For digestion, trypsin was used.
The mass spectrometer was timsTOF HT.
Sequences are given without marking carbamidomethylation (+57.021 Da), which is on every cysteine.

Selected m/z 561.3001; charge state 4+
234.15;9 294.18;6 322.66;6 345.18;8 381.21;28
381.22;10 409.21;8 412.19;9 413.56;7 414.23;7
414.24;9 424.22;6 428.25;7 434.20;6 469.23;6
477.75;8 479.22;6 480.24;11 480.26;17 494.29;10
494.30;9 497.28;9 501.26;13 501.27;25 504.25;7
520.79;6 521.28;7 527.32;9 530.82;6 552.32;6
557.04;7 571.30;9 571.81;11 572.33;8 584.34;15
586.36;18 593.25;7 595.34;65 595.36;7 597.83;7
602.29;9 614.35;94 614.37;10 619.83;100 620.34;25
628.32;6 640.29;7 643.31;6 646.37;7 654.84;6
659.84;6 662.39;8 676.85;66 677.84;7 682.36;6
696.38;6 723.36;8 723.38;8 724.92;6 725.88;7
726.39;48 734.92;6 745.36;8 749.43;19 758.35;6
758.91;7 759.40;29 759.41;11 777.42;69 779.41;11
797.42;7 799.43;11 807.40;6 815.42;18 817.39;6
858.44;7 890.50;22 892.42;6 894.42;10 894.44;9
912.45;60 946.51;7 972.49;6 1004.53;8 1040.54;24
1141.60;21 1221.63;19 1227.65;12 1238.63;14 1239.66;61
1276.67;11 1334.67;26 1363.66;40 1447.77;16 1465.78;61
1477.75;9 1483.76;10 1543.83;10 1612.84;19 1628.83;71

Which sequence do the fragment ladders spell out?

The neutral mass of the precursor (m/z 561.3001, 4+) is 2241.171 Da.

Reading the y ions from the C-terminus, with water plus a proton (19.018) as the start:
y2 234.15: +215.13 = maybe K + S; order not shown
y3 381.21: +147.06 = F
y4 494.29: +113.08 = L/I
y5 595.34: +101.05 = T
y6 726.39: +131.05 = M
y7 797.42: +71.03 = A
y8 912.45: +115.03 = D
y9 1040.54: +128.09 = K
y10 1141.60: +101.06 = T
y11 1238.63: +97.03 = P
y 1628.83: +390.20 = an open gap
Final y -> MH+: 613.35 = an open gap

b-ion series, N-terminus onward, starting at 1.007 (a proton):
b 414.24: +413.23 = an open gap
b 501.26: +87.02 = S
b 614.35: +113.09 = L/I
b 777.42: +163.07 = Y
b 890.50: +113.08 = L/I
b 1004.53: +114.03 = N

Putting the steps together: [gap 413.23]SLYLNPTKDAMTLF[gap 215.13]. This is not a full sequence. L stands for leucine or isoleucine, which have the same mass.

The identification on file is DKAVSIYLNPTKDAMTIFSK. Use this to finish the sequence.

413.23 = DKAV (calculated 413.227)
215.13 = SK (calculated 215.127)
Whole peptide: calculated 2241.172 Da, measured 2241.171.

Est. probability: 0.99
Peak identities:
y2+: 234.15
y3+: 381.21
y4+: 494.29
y5+: 595.34
y6+: 726.39
y7+: 797.42
y8+: 912.45
y9+: 1040.54
y10+: 1141.60
y10++: 571.30
y11+: 1238.63
y11++: 619.83
y11+++: 413.56
y12++: 676.85
y13+: 1465.78
y14+: 1628.83
b4+: 414.24
b5+: 501.26
b6+: 614.35
b7+: 777.42
b8+: 890.50
b9+: 1004.53
b13++: 723.38
b14++: 758.91
y7-H2O+: 779.41
y8-H2O+: 894.44
y11-NH3+: 1221.63
y12-H2O+: 1334.67
y13-H2O+: 1447.77
b7-H2O+: 759.40
b15-H2O++: 815.42
a6+: 586.36
a7+: 749.43
precursor-NH3++++: 557.04
b14++ isotope: 759.41